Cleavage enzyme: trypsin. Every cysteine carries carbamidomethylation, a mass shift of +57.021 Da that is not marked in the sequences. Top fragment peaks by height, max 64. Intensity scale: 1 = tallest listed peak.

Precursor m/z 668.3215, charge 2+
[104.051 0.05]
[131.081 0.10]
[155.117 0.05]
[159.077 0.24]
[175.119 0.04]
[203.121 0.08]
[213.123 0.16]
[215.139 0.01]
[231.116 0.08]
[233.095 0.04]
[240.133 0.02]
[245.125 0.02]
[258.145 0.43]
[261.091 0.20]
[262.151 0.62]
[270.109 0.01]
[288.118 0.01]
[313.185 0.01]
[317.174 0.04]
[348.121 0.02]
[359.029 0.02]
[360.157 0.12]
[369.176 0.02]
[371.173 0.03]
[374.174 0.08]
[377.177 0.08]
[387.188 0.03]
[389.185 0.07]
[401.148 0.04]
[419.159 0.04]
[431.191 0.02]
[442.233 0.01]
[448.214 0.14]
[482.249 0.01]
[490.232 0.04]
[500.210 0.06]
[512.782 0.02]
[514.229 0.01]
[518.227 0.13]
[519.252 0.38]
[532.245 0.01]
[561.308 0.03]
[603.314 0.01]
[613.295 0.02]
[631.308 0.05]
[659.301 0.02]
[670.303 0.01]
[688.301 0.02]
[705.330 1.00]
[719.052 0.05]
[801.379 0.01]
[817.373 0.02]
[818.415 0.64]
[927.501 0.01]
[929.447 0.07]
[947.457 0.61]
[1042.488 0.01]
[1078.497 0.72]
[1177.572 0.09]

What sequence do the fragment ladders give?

For the precursor at m/z 668.3215 in charge state 2+, the neutral mass is 1334.628 Da.

y ladder, starting at 19.018 for water plus a proton, read from the C-terminus:
y1 175.119: +156.101 = R
y2 262.151: +87.032 = S
y3 377.177: +115.026 = D
y4 448.214: +71.037 = A
y5 519.252: +71.038 = A
y6 705.330: +186.078 = W
y7 818.415: +113.085 = L/I
y8 947.457: +129.042 = E
y9 1078.497: +131.040 = M
y10 1177.572: +99.075 = V
Step from the final y ion to the whole peptide (MH+): 158.06 = a gap consistent with A + S, or G + T

b series, read from the N-terminus, starting from a proton (1.007):
b2 159.077: +158.070 = a gap consistent with A + S, or G + T
b3 258.145: +99.068 = V
b4 389.185: +131.040 = M
b5 518.227: +129.042 = E
b6 631.308: +113.081 = L/I

Sequence with mass gaps: [158.070 Da]VMELWAADSR. Read L as L or I.

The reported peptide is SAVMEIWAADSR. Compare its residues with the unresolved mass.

SA weighs 158.069, for the gap of 158.070.
Peptide mass: 1334.629 Da (calculated).

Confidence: 99%
Peak assignments:
104.051	M immonium
131.081	a2
159.077	b2
175.119	y1
203.121	int. VM-CO
231.116	int. VM
233.095	int. ME-CO
240.133	b3-H2O
245.125	y2-NH3
258.145	b3
261.091	int. ME
262.151	y2
360.157	int. VME
371.173	b4-H2O
374.174	int. MEI
377.177	y3
389.185	b4
431.191	y4-NH3
448.214	y4
490.232	a5
518.227	b5
519.252	y5
603.314	a6
613.295	b6-H2O
631.308	b6
688.301	y6-NH3
705.330	y6
818.415	y7
929.447	y8-H2O
947.457	y8
1078.497	y9
1177.572	y10